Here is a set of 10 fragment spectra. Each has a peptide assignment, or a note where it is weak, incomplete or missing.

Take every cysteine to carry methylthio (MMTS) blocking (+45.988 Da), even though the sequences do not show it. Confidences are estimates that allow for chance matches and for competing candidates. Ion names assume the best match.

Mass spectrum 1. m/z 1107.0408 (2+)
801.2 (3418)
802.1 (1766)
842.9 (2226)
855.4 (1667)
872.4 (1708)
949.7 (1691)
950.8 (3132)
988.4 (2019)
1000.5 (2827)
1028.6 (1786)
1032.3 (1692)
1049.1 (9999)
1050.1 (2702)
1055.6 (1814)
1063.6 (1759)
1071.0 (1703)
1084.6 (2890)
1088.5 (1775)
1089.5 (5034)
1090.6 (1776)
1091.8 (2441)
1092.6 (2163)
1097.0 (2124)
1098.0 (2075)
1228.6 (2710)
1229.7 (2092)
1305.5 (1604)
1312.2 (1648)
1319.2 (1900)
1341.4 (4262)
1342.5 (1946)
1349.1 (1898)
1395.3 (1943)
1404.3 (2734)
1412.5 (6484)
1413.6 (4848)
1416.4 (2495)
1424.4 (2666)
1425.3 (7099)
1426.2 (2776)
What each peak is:
- y13, 1412.5
- y13 M+1, 1413.6
- y12, 1341.4
- b8, 801.2
- y19²⁺, 1000.5
- y11, 1228.6
- y11 M+1, 1229.7
- y12 M+1, 1342.5
- b8 M+1, 802.1
- b9, 872.4
Match: NVMDGANVALNSFFDAMIGVK
Assignment confidence: moderate

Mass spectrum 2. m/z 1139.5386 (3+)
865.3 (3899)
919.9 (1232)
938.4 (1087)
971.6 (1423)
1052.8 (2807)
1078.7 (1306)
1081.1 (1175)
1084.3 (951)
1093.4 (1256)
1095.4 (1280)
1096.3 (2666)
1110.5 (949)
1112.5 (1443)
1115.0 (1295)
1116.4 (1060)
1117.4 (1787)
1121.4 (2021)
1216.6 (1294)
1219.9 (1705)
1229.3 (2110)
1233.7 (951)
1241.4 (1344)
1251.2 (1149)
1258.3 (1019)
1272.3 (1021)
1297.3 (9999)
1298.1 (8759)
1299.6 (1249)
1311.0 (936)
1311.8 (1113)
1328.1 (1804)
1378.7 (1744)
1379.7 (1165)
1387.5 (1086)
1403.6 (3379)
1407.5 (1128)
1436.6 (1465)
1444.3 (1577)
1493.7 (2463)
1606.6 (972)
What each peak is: none
Match: unidentified

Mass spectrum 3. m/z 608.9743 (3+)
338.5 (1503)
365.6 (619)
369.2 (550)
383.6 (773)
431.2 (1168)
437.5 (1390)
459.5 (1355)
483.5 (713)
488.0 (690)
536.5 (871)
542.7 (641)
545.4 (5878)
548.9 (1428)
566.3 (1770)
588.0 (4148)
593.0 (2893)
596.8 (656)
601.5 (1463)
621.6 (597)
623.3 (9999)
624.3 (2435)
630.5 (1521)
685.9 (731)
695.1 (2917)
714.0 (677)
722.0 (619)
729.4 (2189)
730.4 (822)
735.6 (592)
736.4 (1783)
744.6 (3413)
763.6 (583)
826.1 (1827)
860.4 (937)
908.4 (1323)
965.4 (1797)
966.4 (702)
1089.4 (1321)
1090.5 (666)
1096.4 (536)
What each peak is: none
Match: no reliable match

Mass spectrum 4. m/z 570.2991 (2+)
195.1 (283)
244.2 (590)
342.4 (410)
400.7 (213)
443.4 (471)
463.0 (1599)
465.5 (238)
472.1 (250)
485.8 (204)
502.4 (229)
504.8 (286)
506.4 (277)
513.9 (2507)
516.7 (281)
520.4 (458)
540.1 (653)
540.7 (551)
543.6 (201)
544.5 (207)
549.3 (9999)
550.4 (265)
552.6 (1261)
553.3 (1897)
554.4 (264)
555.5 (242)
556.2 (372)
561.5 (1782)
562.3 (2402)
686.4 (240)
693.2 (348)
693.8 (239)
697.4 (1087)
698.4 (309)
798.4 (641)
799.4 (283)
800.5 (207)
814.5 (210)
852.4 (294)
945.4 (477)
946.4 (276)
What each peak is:
- prec-H2O²⁺, 561.5
- y6, 697.4
- b5, 540.1
- y7, 798.4
- y2, 244.2
- y8, 945.4
- b4, 443.4
- y6 M+1, 698.4
- b2, 195.1
- y7 M+1, 799.4
- y8 M+1, 946.4
Match: GHFTPAERPK
Assignment confidence: moderate

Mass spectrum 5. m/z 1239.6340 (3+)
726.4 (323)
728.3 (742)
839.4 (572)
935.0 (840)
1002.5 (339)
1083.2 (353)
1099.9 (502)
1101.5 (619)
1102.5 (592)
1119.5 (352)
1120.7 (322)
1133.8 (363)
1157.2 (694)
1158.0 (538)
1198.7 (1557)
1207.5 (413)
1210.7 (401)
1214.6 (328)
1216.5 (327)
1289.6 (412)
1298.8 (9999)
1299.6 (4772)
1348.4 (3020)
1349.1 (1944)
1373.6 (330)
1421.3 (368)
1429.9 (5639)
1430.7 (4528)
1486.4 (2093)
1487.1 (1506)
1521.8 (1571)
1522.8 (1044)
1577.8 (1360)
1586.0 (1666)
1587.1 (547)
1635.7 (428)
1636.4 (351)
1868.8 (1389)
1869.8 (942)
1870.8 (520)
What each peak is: none
Match: unknown

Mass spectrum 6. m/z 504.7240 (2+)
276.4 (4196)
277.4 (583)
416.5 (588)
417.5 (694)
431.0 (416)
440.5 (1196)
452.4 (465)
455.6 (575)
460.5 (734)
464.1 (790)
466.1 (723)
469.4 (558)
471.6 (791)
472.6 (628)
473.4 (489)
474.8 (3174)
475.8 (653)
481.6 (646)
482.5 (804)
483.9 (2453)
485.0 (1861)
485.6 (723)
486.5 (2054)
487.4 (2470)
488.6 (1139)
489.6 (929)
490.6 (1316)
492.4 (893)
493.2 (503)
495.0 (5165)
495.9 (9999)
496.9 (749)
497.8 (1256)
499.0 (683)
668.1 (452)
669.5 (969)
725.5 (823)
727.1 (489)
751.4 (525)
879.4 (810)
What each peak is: none
Match: unassigned

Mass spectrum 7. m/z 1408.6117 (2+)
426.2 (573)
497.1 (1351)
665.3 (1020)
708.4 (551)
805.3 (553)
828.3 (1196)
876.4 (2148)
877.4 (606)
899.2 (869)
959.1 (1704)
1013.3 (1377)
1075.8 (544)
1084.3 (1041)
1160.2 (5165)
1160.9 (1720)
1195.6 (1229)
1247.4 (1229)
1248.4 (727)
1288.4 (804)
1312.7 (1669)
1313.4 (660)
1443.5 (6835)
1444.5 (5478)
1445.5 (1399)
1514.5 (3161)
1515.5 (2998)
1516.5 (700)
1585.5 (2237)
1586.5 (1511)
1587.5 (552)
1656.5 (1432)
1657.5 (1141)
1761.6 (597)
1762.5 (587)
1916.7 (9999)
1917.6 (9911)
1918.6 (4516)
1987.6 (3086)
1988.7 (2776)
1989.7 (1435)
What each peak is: none
Match: no peptide assigned

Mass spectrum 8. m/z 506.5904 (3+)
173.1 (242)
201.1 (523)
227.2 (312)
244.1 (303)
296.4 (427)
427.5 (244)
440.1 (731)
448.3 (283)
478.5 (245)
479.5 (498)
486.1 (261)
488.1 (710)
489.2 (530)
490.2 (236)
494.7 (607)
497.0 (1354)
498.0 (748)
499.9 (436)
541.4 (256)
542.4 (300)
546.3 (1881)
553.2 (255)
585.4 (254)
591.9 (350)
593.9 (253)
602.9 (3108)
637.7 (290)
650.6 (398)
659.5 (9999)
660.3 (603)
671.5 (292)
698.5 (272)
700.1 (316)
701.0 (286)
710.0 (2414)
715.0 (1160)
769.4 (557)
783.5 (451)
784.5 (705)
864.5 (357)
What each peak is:
- y11²⁺, 659.5
- y10²⁺, 602.9
- y12²⁺, 710.0
- y9²⁺, 546.3
- b2, 201.1
- y2, 244.1
- y5, 553.2
- b4, 427.5
- a2, 173.1
Match: VTILCNKFDGHPK
Assignment confidence: high

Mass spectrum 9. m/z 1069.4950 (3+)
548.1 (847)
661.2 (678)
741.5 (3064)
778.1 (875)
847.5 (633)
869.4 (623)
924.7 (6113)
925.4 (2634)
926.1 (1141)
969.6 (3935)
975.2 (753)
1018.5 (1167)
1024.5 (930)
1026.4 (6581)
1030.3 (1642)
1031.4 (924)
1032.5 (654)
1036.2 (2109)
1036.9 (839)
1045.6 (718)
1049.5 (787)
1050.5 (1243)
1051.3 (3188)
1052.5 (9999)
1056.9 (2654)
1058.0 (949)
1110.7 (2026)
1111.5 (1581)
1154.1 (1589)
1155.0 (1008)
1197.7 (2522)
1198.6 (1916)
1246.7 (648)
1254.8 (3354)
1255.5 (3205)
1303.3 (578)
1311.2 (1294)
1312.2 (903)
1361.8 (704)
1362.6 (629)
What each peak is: none
Match: no reliable match

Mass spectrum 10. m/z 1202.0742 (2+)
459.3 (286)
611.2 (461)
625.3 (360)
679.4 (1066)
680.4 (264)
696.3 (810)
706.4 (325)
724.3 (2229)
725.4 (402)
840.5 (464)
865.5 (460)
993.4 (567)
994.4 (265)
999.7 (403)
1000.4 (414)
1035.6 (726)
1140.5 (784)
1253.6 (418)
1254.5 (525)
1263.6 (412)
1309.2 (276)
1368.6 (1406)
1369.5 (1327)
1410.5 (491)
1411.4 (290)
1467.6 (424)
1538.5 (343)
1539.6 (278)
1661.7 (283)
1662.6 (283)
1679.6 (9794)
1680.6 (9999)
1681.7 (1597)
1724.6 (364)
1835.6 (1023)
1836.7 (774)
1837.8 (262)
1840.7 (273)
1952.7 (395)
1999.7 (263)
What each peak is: none
Match: unidentified

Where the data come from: The material is from Bemisia tabaci. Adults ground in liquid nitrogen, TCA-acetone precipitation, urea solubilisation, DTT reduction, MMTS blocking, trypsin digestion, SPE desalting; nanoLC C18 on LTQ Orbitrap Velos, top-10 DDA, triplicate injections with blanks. Sample details: material: whole adult insects; medium: cotton seedlings. The protein sample was treated with trypsin for digestion. The mass spectrometer used for acquisition was LTQ Orbitrap Velos. Fragment m/z values are accurate only to about 0.5.